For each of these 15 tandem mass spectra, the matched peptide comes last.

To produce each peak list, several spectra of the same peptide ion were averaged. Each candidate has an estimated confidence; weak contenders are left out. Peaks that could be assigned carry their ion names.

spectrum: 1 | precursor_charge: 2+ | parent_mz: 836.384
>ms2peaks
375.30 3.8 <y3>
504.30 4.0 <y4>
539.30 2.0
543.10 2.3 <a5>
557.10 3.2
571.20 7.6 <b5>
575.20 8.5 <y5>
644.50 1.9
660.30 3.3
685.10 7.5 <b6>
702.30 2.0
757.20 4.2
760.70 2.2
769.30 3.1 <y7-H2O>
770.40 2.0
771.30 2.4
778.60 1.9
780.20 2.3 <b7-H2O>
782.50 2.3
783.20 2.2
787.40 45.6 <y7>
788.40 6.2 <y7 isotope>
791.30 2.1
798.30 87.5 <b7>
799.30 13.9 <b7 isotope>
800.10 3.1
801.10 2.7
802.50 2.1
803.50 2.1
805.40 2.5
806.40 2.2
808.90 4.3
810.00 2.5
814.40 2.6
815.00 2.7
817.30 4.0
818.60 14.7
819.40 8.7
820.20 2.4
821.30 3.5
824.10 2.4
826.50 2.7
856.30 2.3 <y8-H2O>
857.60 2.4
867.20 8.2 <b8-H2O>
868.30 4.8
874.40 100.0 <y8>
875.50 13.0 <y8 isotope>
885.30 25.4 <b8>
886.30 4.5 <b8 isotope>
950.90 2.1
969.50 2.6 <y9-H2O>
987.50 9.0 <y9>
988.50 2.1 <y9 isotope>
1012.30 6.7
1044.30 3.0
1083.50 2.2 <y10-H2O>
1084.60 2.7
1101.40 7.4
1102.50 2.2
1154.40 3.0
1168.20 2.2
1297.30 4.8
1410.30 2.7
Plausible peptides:
1. Q[-17.0265]TGDWNLSPDAELSR [firm, 99%]
Modifications: cyclisation to pyroglutamate on Q1

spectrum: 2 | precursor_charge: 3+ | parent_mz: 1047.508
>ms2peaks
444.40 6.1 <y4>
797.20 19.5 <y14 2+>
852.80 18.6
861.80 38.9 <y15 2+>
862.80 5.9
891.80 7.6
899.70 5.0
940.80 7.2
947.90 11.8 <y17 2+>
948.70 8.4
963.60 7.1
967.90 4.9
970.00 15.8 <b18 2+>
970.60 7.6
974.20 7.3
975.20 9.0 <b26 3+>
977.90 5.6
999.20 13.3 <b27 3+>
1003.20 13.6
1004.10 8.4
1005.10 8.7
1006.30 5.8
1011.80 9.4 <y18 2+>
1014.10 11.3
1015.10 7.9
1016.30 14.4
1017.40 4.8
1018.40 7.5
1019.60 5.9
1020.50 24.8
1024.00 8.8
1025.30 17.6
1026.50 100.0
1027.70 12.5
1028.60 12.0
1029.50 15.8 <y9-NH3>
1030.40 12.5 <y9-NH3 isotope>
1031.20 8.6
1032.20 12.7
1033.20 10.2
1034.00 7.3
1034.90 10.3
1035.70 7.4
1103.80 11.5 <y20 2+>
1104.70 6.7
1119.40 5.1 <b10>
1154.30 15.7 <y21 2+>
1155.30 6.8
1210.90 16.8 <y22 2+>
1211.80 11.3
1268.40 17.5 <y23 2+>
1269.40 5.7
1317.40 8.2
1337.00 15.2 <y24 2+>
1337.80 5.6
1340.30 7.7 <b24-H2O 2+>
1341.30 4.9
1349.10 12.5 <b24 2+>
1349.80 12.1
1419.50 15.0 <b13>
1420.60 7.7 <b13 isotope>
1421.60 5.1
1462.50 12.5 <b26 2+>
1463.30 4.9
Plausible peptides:
1. SFSM[+15.9949]HDLTAIQGDEPVGHRPYQTLPEAK [good, 90%]
Modifications: oxidation on M4

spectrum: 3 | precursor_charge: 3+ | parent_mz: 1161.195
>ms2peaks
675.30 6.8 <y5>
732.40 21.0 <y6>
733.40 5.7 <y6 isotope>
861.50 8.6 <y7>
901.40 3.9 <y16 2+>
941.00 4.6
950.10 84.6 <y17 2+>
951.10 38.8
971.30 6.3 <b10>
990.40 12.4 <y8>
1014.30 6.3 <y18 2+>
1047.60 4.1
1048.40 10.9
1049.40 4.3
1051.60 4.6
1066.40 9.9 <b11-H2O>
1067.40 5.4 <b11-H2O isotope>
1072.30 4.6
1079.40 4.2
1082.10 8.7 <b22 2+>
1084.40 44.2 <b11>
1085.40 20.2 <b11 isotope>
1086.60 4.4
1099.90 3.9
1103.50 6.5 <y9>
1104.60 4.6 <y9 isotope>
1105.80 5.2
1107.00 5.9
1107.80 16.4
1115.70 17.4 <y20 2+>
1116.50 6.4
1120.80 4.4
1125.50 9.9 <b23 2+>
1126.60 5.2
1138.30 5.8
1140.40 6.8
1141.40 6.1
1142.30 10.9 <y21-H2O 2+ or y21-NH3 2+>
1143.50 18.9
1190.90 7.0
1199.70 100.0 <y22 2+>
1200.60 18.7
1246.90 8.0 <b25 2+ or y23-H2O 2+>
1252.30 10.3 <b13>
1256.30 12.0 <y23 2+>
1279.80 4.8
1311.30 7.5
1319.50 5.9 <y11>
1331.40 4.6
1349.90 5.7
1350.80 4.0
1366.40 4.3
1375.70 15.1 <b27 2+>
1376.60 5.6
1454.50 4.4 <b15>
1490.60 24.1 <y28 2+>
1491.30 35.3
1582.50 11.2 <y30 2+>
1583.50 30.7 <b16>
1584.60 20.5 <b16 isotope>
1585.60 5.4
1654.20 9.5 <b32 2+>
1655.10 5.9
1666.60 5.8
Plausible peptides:
1. STEPSPPSSTLPASDEPPGSQLSELEEGPC[+57.0215]GWR [firm, 99%]
Modifications: carbamidomethylation on C30

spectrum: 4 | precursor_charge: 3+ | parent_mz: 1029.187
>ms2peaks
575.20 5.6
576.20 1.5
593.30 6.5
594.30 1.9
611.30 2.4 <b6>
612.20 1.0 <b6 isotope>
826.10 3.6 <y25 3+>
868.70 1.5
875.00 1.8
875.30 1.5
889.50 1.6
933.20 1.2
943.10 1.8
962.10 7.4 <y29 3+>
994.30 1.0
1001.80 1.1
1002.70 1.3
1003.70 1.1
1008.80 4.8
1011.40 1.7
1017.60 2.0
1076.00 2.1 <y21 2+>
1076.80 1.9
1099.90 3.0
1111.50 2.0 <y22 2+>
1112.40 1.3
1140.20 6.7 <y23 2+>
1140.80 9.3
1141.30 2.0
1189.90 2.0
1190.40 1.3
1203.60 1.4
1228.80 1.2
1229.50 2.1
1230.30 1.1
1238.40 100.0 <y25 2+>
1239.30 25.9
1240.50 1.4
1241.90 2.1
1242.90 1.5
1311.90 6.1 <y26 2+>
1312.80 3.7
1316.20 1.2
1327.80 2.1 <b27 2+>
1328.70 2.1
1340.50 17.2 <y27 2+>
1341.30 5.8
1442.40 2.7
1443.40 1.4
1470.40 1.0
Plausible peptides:
1. TTGFGFPVGAATLADEVGIDVAQHVAEDLGK [good, 90%]
Modifications: none

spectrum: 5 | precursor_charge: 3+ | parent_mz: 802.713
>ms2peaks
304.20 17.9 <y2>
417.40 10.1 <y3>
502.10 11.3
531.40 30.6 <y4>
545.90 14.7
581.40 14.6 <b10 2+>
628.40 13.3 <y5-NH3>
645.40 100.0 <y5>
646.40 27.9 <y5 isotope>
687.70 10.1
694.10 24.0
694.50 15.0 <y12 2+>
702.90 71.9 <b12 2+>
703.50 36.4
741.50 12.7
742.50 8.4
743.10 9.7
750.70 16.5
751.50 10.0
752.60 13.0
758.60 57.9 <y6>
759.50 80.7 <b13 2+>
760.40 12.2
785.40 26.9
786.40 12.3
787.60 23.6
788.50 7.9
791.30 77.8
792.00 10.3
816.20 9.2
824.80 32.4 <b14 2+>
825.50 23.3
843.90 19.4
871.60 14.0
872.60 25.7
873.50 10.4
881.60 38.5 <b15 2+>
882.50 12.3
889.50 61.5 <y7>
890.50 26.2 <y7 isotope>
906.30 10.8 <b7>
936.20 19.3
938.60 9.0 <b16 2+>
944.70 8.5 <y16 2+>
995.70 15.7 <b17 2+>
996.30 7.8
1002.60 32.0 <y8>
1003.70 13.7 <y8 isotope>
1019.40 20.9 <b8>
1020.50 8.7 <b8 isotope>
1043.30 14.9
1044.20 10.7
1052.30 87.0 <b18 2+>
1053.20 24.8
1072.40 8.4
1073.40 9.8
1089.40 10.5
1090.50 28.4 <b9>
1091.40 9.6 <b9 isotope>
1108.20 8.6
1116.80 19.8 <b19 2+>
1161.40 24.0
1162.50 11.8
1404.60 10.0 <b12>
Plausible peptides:
1. QQDFEEELAANEIMLNNLER [firm, 99%]
Modifications: none

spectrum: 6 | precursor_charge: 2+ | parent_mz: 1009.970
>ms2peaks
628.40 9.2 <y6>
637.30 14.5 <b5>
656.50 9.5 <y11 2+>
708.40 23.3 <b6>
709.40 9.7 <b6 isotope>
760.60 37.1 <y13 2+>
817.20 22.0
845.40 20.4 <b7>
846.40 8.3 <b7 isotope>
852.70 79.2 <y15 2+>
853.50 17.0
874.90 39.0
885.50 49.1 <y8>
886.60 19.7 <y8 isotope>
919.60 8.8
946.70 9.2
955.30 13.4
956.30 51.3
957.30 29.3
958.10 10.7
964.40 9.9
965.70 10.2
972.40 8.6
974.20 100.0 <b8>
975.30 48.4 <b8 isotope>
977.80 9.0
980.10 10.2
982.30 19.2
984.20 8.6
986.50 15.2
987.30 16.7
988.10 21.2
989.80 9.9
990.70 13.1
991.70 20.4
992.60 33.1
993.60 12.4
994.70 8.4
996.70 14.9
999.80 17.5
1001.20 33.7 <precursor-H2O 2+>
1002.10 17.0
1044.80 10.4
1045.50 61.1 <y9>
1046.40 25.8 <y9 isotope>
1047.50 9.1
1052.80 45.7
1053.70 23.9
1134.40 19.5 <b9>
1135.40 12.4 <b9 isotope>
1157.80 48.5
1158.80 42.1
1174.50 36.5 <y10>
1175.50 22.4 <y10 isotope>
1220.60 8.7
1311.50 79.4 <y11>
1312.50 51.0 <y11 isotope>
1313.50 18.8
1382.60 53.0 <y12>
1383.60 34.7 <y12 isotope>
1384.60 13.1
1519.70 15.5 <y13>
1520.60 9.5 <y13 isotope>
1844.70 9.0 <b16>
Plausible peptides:
1. WEALHAHEC[+57.0215]PC[+57.0215]GPSLVR [firm, 99%]
Modifications: carbamidomethylation on C9 and carbamidomethylation on C11

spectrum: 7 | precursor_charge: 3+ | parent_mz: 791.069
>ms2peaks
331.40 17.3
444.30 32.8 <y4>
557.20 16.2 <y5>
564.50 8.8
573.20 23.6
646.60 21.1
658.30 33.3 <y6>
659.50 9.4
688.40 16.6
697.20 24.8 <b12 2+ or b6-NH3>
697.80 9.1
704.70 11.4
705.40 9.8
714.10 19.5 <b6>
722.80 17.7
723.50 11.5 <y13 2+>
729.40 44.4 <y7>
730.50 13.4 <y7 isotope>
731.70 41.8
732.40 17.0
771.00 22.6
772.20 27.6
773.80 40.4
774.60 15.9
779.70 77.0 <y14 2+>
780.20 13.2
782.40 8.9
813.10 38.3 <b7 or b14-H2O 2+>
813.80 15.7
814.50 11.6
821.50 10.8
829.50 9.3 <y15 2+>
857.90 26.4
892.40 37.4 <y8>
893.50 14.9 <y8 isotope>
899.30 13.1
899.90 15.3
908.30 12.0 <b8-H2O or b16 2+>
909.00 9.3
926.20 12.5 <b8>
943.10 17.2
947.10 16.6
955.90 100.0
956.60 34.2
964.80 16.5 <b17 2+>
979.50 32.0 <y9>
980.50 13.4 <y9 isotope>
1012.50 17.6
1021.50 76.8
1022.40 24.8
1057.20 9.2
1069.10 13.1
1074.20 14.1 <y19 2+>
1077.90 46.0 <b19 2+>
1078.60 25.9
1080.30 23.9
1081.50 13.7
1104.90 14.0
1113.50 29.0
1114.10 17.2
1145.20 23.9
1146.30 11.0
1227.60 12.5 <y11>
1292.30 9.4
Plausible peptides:
1. Q[-17.0265]LMDNEVLM[+15.9949]AFTSYATIILAK [firm, 98%]
Modifications: cyclisation to pyroglutamate on Q1 and oxidation on M9

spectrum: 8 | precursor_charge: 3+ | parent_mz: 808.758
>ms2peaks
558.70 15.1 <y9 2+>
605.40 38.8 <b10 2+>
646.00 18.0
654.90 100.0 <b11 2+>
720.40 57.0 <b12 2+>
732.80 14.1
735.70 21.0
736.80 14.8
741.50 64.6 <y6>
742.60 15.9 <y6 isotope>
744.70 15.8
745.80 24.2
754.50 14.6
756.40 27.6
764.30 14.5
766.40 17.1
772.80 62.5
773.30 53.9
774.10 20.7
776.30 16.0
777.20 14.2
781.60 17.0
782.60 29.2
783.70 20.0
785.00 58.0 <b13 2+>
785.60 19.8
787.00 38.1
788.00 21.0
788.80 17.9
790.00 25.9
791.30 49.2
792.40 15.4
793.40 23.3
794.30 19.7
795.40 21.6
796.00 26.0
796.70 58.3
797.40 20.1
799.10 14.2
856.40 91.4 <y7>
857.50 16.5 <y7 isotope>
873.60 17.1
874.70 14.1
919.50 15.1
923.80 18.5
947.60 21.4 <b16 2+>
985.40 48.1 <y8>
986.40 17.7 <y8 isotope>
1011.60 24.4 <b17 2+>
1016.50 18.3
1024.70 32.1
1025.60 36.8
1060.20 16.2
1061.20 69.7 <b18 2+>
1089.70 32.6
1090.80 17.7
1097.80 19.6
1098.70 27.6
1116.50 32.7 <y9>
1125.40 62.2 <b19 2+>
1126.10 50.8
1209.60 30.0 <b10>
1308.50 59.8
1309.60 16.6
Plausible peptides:
1. NTFQLLHEILVMEDPIQVER [firm, 99%]
Modifications: none

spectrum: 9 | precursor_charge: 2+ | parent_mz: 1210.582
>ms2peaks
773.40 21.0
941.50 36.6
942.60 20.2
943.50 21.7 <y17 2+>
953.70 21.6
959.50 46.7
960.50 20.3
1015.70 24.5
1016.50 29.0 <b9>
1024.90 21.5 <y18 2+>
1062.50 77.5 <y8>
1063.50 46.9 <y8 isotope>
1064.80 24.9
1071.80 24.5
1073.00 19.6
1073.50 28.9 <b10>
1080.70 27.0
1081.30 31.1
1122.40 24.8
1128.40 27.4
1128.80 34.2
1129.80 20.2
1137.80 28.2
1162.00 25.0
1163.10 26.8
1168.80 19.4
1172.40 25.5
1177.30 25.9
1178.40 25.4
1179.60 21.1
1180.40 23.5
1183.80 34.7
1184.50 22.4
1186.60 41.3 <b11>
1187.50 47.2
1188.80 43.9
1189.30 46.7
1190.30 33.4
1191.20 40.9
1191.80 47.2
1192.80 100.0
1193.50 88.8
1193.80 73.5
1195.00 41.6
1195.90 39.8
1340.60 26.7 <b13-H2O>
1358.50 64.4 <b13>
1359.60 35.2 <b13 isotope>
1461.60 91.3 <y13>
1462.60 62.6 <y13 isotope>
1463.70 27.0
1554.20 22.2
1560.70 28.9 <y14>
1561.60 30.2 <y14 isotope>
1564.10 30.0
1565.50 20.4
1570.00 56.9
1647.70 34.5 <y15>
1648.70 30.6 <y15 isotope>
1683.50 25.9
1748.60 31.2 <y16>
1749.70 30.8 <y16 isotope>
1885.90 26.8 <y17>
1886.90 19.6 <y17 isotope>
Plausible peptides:
1. WGQYHTSVGGLGDSFYEYLLK [firm, 99%]
Modifications: none

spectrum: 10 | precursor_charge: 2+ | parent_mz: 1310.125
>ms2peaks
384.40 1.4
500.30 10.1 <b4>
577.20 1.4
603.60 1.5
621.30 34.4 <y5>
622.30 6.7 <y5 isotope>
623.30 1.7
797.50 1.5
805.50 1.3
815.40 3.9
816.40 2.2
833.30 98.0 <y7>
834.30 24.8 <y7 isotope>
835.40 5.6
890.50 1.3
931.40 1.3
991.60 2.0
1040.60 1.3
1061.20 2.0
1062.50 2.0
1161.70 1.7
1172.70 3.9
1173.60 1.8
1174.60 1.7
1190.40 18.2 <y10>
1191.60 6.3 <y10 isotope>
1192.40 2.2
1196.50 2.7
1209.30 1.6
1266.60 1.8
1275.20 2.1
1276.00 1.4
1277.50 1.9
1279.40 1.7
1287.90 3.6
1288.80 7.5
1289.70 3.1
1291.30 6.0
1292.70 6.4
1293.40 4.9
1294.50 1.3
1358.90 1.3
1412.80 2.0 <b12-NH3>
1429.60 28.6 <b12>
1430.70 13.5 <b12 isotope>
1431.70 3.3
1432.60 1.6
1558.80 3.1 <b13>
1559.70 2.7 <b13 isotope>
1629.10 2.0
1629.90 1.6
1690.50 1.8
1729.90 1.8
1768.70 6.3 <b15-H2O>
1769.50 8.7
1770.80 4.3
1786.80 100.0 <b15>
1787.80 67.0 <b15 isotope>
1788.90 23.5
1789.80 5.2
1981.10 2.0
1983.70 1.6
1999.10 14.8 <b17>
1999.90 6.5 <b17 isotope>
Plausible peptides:
1. RLDDYLNTPLLDEIDPDSTEER [good, 90%]
Modifications: none

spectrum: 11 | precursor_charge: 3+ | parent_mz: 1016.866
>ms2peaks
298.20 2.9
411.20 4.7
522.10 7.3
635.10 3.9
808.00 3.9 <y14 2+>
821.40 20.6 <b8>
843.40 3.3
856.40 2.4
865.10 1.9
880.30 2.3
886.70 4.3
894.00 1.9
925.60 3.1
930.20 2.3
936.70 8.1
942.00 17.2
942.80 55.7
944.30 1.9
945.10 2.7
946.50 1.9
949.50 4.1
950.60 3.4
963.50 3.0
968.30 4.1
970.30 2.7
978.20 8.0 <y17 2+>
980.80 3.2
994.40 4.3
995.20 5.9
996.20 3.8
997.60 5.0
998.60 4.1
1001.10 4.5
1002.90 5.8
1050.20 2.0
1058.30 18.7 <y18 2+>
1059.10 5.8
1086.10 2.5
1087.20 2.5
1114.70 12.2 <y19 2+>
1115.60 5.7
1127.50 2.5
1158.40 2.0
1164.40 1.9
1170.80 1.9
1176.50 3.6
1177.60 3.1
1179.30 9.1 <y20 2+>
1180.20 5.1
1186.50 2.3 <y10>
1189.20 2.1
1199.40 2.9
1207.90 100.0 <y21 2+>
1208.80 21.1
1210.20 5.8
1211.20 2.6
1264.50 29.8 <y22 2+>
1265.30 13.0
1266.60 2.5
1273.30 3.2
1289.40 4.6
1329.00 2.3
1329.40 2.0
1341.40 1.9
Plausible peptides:
1. Q[-17.0265]LPAEIGELC[+57.0215]NLITLDVAHNQLEHLPK [good, 90%]
Modifications: cyclisation to pyroglutamate on Q1 and carbamidomethylation on C10

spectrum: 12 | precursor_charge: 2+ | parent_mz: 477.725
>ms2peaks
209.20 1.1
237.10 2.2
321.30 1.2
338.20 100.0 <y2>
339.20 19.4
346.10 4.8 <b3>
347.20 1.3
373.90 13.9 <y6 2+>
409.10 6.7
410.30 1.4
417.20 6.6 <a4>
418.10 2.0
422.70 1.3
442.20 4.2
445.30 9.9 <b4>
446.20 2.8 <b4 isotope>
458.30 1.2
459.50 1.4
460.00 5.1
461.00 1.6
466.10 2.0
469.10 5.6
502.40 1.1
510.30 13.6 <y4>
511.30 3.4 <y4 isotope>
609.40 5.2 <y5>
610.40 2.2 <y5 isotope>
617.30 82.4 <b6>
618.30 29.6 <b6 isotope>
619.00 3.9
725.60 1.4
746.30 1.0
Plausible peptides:
1. Q[-17.0265]PHVGDYR [firm, 99%]
Modifications: cyclisation to pyroglutamate on Q1

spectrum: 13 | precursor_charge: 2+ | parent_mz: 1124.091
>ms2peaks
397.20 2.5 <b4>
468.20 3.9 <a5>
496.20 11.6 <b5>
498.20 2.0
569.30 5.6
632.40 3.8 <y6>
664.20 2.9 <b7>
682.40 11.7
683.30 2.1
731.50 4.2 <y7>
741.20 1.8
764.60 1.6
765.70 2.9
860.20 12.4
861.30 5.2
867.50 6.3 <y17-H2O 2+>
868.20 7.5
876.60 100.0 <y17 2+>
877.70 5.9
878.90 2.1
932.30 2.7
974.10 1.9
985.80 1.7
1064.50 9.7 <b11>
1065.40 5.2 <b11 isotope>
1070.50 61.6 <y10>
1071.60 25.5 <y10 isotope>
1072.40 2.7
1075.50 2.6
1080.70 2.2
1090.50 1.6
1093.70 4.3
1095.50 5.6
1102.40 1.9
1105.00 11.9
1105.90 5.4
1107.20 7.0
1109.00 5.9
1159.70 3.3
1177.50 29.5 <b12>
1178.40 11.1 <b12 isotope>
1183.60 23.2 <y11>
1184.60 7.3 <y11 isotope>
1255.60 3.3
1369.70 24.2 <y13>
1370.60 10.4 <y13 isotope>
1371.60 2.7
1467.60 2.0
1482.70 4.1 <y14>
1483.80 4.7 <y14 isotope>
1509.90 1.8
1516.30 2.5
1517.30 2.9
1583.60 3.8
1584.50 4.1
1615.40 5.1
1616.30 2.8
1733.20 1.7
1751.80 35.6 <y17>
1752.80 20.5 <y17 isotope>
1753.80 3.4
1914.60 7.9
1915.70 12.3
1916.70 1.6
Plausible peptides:
1. Q[-17.0265]LDGVPATIDALPEIVEAVEGK [good, 90%]
Modifications: cyclisation to pyroglutamate on Q1

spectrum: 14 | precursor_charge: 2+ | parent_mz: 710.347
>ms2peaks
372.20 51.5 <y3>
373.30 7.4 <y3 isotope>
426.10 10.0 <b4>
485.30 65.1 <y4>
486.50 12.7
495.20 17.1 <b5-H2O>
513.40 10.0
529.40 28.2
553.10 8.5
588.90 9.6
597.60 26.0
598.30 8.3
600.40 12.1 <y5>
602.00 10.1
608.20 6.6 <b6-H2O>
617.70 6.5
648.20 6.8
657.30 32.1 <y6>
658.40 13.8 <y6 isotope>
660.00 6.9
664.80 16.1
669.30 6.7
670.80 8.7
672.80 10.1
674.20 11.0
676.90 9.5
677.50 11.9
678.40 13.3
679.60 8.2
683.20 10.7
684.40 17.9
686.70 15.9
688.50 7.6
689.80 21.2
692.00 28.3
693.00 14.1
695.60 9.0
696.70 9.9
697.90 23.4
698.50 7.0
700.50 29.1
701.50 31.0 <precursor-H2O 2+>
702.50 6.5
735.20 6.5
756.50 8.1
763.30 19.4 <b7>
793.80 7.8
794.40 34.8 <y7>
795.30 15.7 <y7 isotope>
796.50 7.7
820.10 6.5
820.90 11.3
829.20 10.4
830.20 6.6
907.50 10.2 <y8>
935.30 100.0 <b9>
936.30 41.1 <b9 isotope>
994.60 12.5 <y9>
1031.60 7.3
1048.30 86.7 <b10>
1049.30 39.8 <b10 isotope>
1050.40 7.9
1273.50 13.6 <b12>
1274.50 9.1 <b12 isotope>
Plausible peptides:
1. Q[-17.0265]DAQSLHGDIPQK [firm, 99%]
Modifications: cyclisation to pyroglutamate on Q1

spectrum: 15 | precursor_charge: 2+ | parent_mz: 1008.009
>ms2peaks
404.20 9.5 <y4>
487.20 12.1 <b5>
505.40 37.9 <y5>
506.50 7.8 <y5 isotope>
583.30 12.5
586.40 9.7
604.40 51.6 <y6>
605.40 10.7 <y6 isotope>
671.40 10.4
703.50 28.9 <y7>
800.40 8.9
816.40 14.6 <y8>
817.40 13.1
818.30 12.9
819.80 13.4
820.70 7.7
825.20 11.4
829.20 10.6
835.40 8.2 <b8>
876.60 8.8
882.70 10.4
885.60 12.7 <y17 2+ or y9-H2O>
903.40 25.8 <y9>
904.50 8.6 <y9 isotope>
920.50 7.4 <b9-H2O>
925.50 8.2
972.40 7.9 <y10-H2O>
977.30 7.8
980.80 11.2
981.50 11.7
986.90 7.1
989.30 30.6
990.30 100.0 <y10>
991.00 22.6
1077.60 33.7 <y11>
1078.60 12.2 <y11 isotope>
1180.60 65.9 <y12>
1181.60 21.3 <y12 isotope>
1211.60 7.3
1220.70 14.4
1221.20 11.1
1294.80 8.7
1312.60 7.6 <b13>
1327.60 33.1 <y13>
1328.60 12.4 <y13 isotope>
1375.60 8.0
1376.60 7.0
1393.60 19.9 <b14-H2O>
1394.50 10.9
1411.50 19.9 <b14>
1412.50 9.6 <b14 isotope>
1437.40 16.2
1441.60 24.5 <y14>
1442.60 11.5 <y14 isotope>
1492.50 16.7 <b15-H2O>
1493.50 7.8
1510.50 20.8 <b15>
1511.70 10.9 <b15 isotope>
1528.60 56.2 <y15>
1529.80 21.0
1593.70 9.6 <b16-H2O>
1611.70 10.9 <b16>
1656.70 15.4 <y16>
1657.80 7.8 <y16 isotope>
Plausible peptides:
1. SGTLQSNFCSSSLVVTGTVK [firm, 99%]
Modifications: none

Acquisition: Origin (species): Rattus norvegicus. Fragmentation: CID. The fragment scans are low resolution (about ±0.5 m/z).